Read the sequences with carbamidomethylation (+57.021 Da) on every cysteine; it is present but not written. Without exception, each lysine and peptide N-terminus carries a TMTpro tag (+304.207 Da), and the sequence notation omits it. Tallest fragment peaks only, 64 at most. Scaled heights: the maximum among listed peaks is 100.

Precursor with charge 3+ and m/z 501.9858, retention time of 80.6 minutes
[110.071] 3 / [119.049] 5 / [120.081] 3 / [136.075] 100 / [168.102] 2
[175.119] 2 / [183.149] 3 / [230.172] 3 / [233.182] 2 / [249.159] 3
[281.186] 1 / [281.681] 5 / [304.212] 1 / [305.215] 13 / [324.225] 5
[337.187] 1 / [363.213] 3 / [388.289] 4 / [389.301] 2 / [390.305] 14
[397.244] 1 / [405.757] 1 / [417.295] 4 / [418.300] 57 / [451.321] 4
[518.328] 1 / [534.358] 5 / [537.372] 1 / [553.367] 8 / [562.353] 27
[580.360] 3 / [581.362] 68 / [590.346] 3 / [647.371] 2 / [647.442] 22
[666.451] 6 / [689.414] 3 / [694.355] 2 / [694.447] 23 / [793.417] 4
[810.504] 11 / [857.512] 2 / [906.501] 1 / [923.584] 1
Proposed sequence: IYLYLT[Dehydrated]K [0.90]
Modified residues: dehydration on T6
Explained intensity: 79%
From protein: Glycine--tRNA ligase (GARS1, P41250)
Location: 413-419
Protein's organism: Homo sapiens
Fragment ions:
y1: 451.321
y2: 534.358
y3: 647.442
y3^2: 324.225
y4: 810.504
y4^2: 405.757
y5: 923.584
b1: 418.300
b2: 581.362
b3: 694.447
b4: 857.512
y4-NH3^2: 397.244
a1: 390.305
a2: 553.367
a3: 666.451
imm Y: 136.075
whole tag: 305.215

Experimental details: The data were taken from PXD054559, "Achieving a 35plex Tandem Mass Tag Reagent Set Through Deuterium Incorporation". Sample species: Homo sapiens. Conditions of this sample: material: cells. Enzymatic digestion was performed using trypsin. Fragmented by HCD.